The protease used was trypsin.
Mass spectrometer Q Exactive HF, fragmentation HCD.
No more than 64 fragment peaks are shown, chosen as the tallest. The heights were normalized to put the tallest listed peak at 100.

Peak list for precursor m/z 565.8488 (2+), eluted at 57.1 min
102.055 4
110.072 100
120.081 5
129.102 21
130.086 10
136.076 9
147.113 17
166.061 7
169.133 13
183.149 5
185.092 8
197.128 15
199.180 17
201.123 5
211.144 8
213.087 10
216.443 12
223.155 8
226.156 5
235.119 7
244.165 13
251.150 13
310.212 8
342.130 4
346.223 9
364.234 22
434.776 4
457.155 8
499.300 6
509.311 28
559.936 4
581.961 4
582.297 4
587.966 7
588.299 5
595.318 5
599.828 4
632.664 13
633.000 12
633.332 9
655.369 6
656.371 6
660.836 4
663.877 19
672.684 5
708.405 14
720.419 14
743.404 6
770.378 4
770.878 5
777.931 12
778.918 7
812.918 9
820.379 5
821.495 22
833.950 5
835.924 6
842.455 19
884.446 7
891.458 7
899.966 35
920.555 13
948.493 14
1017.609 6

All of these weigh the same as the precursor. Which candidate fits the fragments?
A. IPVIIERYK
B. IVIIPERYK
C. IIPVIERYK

A
Count of matched b and y ions: 9 for A, 4 for B and 5 for C.

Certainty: high, 99%
Peak assignments: imm E (102.06), y1-18 (129.10), y1-17 (130.09), imm Y (136.08), y1 (147.11), a2 (183.15), b2 (211.14), b3 (310.21), y8^2 (509.31), y4 (595.32), y5 (708.41), y6 (821.50), y7 (920.56), y8 (1017.61)